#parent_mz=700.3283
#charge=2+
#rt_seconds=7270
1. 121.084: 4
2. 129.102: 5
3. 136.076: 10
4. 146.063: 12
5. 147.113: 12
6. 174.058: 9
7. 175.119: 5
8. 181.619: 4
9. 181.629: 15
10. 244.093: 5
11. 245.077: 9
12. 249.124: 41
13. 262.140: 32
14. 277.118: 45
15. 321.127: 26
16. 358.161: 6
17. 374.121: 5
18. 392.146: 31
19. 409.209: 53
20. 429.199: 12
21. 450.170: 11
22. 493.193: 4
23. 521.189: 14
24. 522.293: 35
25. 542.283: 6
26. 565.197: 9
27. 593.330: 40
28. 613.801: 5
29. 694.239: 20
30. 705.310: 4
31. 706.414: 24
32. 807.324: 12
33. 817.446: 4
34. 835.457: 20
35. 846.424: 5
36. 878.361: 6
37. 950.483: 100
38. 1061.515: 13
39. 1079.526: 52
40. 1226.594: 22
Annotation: {"y1 +K": 147.113, "y2 +D": 262.140, "y3 +F": 409.209, "y4 +L": 522.293, "y5 +A": 593.330, "y6 +L": 706.414, "y7 +E": 835.457, "y8 +D": 950.483, "y9 +E": 1079.526, "y10 +F": 1226.594, "y10^2+": 613.801, "b1 +[+42.0106]-M": 174.058, "b2 +F": 321.127, "b3 +E": 450.170, "b4 +D": 565.197, "b5 +E": 694.239, "b6 +L": 807.324, "b7 +A": 878.361, "y1-H2O": 129.102, "y7-H2O": 817.446, "y9-H2O": 1061.515, "a1": 146.063, "internal ED": 245.077, "internal FE-CO": 249.124, "internal FE": 277.118, "internal DEL": 358.161, "internal EDE": 374.121, "internal FED": 392.146, "internal DELA": 429.199, "internal FEDE": 521.189}
Rank 1: [+42.0106]-MFEDELALFDK (0.99)
Modified residues: acetylation on the N-terminus
Elemental formula: C64H94N12O21S
Calculated monoisotopic mass: 1398.6377 Da
Explained intensity: 91%
Bond coverage: 10 of 10
Source protein: Kinetochore protein SPC25 (Spc25, G3GU82)
Residues: 1-11
Precursor neutral mass: 1398.642 Da
Order not fixed by the main ion series: none

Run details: Sample source (organism): Cricetulus griseus. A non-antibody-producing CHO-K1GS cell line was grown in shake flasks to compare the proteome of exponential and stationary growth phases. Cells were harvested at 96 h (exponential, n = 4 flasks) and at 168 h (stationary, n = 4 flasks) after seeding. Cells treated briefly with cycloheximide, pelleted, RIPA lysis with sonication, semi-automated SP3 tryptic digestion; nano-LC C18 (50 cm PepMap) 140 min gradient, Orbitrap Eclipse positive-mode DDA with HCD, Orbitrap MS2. Experimental condition: strain: CHO-K1GS (non-antibody producing); material: cell pellet; medium: CD FortiCHO with 4 mM L-glutamine; treatment: cycloheximide before harvest; dose: 100 µg/ml for 5 min; time: 96 h (exponential phase). For digestion, trypsin was used. Setup: Orbitrap Eclipse, HCD.